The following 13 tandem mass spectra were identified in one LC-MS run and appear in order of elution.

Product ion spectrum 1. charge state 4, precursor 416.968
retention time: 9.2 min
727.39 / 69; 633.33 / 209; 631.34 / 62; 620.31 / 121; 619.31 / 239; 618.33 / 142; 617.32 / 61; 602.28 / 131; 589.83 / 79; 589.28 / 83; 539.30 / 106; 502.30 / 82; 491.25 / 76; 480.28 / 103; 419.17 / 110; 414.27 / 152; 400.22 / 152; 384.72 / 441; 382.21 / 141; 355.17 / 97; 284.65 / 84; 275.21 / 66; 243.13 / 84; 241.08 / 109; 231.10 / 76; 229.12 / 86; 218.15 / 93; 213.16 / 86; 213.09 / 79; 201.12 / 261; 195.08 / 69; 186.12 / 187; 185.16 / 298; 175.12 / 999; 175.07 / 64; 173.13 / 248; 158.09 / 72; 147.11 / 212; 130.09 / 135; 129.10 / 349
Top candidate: VEEETTQKNM(+15.99)ALKK
Certainty: highly likely, 90%
What each peak is:
ion	m/z
y1-H2O	129.10
y1-NH3	130.09
y1	147.11
a2	201.12
b2	229.12
y2	275.21
y9(2+)	539.30
y10(2+)	589.83

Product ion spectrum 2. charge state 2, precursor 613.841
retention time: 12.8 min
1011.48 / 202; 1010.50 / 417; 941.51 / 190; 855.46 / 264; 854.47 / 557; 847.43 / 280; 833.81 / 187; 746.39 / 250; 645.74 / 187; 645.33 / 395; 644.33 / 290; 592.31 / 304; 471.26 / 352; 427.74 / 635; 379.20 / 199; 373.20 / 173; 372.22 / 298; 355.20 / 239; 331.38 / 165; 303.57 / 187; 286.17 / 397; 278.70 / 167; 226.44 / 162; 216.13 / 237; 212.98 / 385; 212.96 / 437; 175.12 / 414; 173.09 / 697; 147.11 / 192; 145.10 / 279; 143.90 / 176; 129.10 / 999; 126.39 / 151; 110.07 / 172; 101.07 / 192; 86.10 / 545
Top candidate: TALSPGEAKPQK
Certainty: highly likely, 90%
What each peak is:
ion	m/z
Imm-L/I	86.10
Imm-Q	101.07
y1-H2O	129.10
a2	145.10
y1	147.11
b2	173.09
b3	286.17
b4-H2O	355.20
y3	372.22
b4	373.20
y8(2+)	427.74
y9(2+)	471.26
y8	854.47
b9	855.46

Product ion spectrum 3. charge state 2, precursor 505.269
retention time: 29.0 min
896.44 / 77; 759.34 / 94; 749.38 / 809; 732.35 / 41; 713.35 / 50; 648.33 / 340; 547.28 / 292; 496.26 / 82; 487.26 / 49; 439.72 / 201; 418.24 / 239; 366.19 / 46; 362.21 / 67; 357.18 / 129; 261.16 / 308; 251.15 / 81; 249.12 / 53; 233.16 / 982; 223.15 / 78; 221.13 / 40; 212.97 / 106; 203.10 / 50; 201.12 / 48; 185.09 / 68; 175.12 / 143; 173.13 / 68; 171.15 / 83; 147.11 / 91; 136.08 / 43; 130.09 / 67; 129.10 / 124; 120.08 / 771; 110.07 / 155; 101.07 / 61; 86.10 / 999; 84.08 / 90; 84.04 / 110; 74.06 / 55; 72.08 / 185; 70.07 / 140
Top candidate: LFTTEATAR
Certainty: almost certain, 99%
What each peak is:
ion	m/z
Imm-T	74.06
Imm-E-H2O	84.04
Imm-L/I	86.10
Imm-F	120.08
y1	175.12
internal-TT-H2O	185.09
internal-TT	203.10
internal-FT-CO	221.13
a2	233.16
internal-FT	249.12
b2	261.16
b3	362.21
y7-H2O(2+)	366.19
y4	418.24
y8-H2O(2+)	439.72
prec-H2O(2+)	496.26
y5	547.28
y6	648.33
y7-NH3	732.35
y7	749.38
y8	896.44

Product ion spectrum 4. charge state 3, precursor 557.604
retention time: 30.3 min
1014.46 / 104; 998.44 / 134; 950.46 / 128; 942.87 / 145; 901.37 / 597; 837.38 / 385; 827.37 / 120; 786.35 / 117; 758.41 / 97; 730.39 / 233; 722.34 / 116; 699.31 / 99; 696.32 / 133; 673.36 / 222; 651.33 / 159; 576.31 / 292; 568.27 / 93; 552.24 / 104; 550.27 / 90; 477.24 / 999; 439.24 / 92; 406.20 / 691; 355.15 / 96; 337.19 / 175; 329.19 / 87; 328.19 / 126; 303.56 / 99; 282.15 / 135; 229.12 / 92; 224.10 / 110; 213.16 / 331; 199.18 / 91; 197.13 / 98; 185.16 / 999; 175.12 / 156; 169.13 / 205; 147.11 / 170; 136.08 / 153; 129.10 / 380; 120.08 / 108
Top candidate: KFYEQMNGPVAGSSR
Certainty: almost certain, 99%
What each peak is:
ion	m/z
Imm-F	120.08
Imm-Y	136.08
internal-PV-CO	169.13
y1	175.12
internal-PV	197.13
y7(2+)	337.19
y4	406.20
b3	439.24
y5	477.24
b4-H2O	550.27
b4	568.27
y6	576.31
y7	673.36
b5	696.32
y8	730.39
b6	827.37
b8	998.44
Probably mixed in: VLDSFSNGM(+15.99)K/2 at m/z 557.26, with y1 147.11, b2 213.16, b3 328.19, y5 552.24, y6 699.31, y7 786.35, y8 901.37, y9 1014.46

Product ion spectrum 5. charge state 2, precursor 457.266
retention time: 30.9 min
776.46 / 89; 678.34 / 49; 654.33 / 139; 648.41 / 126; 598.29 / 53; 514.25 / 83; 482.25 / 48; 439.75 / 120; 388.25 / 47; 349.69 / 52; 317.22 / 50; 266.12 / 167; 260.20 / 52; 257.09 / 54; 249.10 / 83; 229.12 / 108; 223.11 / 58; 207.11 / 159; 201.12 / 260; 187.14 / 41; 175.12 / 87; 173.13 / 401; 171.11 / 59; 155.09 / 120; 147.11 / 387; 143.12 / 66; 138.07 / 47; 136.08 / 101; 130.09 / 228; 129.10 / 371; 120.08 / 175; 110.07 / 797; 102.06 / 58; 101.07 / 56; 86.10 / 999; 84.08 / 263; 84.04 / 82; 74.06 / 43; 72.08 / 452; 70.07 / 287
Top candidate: HQLFAGIK
Certainty: almost certain, 99%
What each peak is:
ion	m/z
Imm-Q-NH3	84.04
Imm-K-NH3	84.08
Imm-L/I	86.10
Imm-Q	101.07
Imm-H	110.07
Imm-F	120.08
y1-H2O	129.10
y1-NH3	130.09
internal-GI-CO	143.12
y1	147.11
internal-GI	171.11
b2-NH3	249.10
y2	260.20
b2	266.12
y3	317.22
y4	388.25
y6	648.41
b6	654.33
y7	776.46

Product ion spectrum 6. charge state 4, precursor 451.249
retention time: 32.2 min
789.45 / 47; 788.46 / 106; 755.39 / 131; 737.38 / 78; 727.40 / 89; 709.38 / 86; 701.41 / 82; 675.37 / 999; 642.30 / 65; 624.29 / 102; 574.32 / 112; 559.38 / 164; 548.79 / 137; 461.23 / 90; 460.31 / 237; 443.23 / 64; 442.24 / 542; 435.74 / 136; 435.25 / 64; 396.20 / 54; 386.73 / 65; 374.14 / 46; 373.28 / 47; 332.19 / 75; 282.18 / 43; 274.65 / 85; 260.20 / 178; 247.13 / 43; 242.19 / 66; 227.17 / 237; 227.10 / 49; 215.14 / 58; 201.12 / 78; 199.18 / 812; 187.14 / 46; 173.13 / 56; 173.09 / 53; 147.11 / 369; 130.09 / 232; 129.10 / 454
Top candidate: LKDQDKAAPEM(+15.99)VSLLK
Certainty: almost certain, 99%
What each peak is:
ion	m/z
y1-H2O	129.10
y1-NH3	130.09
y1	147.11
y3(2+)	187.14
b2	242.19
y2	260.20
y3	373.28
internal-PEM(+15.99)	374.14
prec-CH4SO(4+)	435.25
b8(2+)	435.74
y4	460.31
b10(2+)	548.79
y5	559.38
Probably mixed in: LITLEQGK/2 at m/z 451.27, with b2 227.17, y3 332.19, y4 461.23, y5 574.32, y6 675.37, y7 788.46

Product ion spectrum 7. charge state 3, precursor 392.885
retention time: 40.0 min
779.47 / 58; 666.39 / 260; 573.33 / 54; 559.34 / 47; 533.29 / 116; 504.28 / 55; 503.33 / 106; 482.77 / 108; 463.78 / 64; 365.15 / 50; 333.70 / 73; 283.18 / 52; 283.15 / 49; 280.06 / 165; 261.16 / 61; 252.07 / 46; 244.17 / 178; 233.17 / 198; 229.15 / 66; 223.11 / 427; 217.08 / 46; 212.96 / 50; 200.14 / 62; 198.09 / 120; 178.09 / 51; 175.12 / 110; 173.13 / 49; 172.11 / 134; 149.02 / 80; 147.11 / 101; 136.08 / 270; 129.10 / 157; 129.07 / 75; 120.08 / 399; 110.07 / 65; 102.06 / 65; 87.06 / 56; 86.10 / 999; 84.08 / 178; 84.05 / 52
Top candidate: SYFLYSKLR
Certainty: almost certain, 99%
What each peak is:
ion	m/z
Imm-K-NH3	84.08
Imm-L/I	86.10
Imm-F	120.08
Imm-Y	136.08
y1	175.12
y3-NH3(2+)	200.14
a2	223.11
internal-FL-CO	233.17
internal-FL	261.16
y5(2+)	333.70
y7(2+)	463.78
y4	503.33
y5	666.39
y6	779.47

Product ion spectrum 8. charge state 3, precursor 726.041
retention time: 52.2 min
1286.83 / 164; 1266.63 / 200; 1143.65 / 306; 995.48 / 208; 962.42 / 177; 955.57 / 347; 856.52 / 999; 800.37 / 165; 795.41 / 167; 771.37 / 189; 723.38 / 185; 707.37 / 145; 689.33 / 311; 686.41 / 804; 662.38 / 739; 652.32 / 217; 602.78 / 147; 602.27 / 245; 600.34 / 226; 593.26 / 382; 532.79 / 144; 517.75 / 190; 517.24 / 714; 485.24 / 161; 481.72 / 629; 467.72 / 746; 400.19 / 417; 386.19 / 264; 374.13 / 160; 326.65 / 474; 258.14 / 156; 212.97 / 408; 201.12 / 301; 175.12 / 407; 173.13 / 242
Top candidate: HRGGPM(+15.99)FYASTVGLPTVLEK
Certainty: highly likely, 90%
What each peak is:
ion	m/z
internal-TV-CO	173.13
internal-TV	201.12
y2-H2O	258.14
b6(2+)	326.65
b7(2+)	400.19
b8(2+)	481.72
b9(2+)	517.24
b11-H2O(2+)	602.27
y6	686.41
b13(2+)	689.33
y8	856.52
y9	955.57
b8	962.42
y11	1143.65

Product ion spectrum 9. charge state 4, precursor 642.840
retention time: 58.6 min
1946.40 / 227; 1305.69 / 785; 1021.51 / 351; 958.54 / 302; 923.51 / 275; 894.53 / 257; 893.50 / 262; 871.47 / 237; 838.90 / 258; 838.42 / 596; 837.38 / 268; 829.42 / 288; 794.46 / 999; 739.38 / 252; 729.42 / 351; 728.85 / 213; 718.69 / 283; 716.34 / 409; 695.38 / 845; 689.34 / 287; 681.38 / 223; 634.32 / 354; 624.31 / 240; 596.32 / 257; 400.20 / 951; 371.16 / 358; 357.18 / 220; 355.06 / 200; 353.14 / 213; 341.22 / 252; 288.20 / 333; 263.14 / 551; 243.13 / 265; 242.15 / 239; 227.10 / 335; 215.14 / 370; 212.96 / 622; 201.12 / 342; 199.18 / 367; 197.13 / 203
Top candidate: YHVPVVVVPEGSPSYTQEQAILR
Certainty: highly likely, 90%
What each peak is:
ion	m/z
y2	288.20
internal-PEGS	371.16
b3	400.20
b5	596.32
b6	695.38
y6	729.42
b7	794.46
y15-H2O(2+)	829.42
y15(2+)	838.42
y8	958.54
y11	1305.69

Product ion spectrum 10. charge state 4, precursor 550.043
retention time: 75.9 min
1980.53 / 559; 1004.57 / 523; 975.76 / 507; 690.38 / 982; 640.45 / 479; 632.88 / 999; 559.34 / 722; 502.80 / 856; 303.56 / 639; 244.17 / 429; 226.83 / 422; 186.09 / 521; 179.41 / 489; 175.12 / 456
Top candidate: ANPGFSMLDFLSERPFLKK
Certainty: highly likely, 90%
What each peak is:
ion	m/z
b2	186.09
y8(2+)	502.80
y9(2+)	559.34
y10(2+)	632.88
y11(2+)	690.38
y8	1004.57

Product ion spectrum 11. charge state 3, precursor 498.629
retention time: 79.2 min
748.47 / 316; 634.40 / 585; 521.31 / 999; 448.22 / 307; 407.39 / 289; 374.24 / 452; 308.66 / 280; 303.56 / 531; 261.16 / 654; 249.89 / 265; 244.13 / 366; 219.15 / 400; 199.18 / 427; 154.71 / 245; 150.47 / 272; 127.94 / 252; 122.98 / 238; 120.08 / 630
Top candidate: VFSNVSIILFLNK
Certainty: highly likely, 90%
What each peak is:
ion	m/z
Imm-F	120.08
a2	219.15
y2-NH3	244.13
y2	261.16
y3	374.24
b4	448.22
y4	521.31
y5	634.40

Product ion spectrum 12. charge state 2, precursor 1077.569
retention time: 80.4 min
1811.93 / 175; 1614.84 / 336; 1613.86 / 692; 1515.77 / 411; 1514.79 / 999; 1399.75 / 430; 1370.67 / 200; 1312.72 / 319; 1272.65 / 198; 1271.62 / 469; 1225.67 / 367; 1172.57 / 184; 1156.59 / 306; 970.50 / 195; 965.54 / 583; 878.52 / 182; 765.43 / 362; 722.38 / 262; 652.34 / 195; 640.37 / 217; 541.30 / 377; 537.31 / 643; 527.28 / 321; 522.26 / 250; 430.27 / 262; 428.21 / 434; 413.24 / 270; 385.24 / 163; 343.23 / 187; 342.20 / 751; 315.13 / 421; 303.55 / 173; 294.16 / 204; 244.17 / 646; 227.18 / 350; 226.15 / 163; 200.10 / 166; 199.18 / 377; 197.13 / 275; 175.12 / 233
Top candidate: LLDAQVDSSFLSLLDGHVPK
Certainty: highly likely, 90%
What each peak is:
ion	m/z
internal-VP	197.13
a2	199.18
internal-AQ	200.10
y2-H2O	226.15
b2	227.18
y2	244.17
internal-GHV	294.16
internal-DAQ	315.13
b3	342.20
y3	343.23
a4	385.24
b4	413.24
internal-LDAQ	428.21
y5	537.31
b5	541.30
b6	640.37
y6	652.34
y7	765.43
y8	878.52
y9	965.54
b11-NH3	1172.57
y12	1312.72
y13	1399.75
y14	1514.79
y15	1613.86
b17	1811.93

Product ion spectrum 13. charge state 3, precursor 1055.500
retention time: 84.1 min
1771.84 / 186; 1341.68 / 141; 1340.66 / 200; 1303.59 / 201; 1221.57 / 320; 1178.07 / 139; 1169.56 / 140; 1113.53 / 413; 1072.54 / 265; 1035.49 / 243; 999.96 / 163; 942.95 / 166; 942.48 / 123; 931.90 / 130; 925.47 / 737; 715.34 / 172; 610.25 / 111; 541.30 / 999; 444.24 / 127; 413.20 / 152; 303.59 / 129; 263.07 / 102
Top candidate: ALIDM(+15.99)YSEGVADLGEMIMHFPLC(+71.04)PPAEK
Certainty: highly likely, 90%
What each peak is:
ion	m/z
internal-DM(+15.99)	263.07
y4	444.24
y5	541.30
y6	715.34
y8	925.47
y16(2+)	942.48
y17(2+)	999.96
y18(2+)	1035.49
y9	1072.54
y20(2+)	1113.53
y21-NH3(2+)	1169.56
y21(2+)	1178.07
y22(2+)	1221.57
b23-H2O(2+)	1303.59
y11	1340.66

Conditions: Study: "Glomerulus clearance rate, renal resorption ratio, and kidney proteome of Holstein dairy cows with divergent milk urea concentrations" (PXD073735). The sample was obtained from Bos taurus. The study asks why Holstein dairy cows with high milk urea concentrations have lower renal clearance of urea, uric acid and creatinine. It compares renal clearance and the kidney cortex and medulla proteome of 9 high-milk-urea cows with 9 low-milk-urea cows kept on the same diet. The sample: strain: German Holstein; material: kidney cortex and medulla; medium: total mixed ration, 15% crude protein. Cleavage enzyme: trypsin. Instrument | Q Exactive HF.